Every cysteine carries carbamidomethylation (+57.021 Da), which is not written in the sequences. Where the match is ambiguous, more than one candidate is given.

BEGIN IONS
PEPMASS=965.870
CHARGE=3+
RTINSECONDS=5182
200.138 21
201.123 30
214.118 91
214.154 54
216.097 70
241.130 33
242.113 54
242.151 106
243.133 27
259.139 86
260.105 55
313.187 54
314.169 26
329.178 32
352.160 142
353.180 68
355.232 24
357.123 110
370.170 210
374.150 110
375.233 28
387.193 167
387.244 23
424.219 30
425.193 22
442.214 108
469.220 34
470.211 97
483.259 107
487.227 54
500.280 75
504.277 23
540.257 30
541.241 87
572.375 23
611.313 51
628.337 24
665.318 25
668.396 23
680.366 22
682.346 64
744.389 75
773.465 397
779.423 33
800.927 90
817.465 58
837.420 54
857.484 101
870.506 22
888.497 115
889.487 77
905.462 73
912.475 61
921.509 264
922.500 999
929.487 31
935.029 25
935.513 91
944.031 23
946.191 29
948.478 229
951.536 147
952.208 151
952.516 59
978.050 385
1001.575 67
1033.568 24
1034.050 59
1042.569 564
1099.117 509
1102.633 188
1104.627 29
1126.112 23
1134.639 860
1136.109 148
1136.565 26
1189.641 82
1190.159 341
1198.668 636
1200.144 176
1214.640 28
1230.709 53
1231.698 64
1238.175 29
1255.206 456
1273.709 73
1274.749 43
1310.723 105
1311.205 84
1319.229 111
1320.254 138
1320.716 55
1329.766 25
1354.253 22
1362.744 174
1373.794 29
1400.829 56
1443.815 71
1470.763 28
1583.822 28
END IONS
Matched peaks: y3 (375.233), y4 (504.277), y6 (773.465), y7 (888.497), y9 (1102.633), y11++ (680.366), y12++ (744.389), y13++ (800.927), y14++ (857.484), y15++ (921.509), y16++ (978.050), y17++ (1042.569), y18++ (1099.117), y19++ (1134.639), y20++ (1198.668), y21++ (1255.206), y22++ (1319.229), y23++ (1362.744), b2 (259.139), b3 (387.193), b4 (500.280), b5 (628.337), b22++ (1310.723), y10-NH3 (1214.640), y12-NH3 (1470.763), y13-NH3 (1583.822), y17-H2O++ (1033.568), y17-NH3++ (1034.050), y19-NH3++ (1126.112), y20-H2O++ (1189.641), y20-NH3++ (1190.159), y23-NH3++ (1354.253), b2-H2O (241.130), b2-NH3 (242.113), b3-NH3 (370.170), b4-NH3 (483.259), b5-NH3 (611.313), b6-NH3 (682.346), internal VT (201.123), internal QL-CO (214.154), internal SQ (216.097), internal QL (242.151), internal LE (243.133), internal LQA (313.187), internal ALE (314.169), internal IQL (355.232)
Rank 1: K(carb)SQLQALEIQLLQQELTDLREVTR - fairly confident
Modifications: carbamylation on K1
Elemental formula: C124H215N37O42
From protein: Uncharacterized protein (DPMN_104996, A0A9D4K1J1)
Position in protein: 7-30
Neutral mass: 2894.588 Da
Stretches of unproven order: Q14-E15, L16-T17, L19-R20, T23-R24

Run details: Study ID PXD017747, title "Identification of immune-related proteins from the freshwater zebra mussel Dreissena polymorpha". Source species: Dreissena polymorpha. Digestion: trypsin. Acquisition was done on Q Exactive HF.